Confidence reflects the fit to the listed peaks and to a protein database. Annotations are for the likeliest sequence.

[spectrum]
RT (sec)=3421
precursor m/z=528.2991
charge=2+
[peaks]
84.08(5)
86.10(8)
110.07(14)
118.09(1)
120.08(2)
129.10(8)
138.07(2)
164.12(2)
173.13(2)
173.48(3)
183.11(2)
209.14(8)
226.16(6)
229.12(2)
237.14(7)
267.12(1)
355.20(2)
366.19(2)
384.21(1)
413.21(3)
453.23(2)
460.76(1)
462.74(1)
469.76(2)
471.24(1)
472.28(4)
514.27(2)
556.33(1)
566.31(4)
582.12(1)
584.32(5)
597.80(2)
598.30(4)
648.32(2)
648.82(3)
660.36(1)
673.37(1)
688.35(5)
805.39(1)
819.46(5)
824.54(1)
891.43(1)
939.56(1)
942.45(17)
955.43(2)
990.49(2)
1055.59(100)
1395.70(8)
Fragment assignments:
118.09  y1
472.28  y4
819.46  y7
237.14  b2
384.21  b3
471.24  b4
584.32  b5
469.76  b8^2
229.12  y2-H2O
366.19  b3-H2O
453.23  b4-H2O
566.31  b5-H2O
460.76  b8-H2O^2
209.14  a2
556.33  a5
1055.59  parent
355.20  int PKE
84.08  Imm-K-NH3
86.10  Imm-L/I
110.07  Imm-H
120.08  Imm-F
Likeliest peptide: HVFSLPKEV
Estimated probability: 0.99
Alternative assignments: n/a
Chemical formula: C50H78N12O13
Monoisotopic mass: 1054.5811 Da
Matched intensity: 68%
Observed mass: 1054.584 Da

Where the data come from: Taxonomy: Homo sapiens. Sample conditions: run type: fraction series; strain: SK-N-MC expressing HLA-A*02:01; material: cells; health: Ewing sarcoma; treatment: untreated; extract: HLA class I peptides (bb7.2 immunoprecipitation); fraction: 2. The spectra come from peptides that were not subjected to protease digestion. Run on Orbitrap Fusion.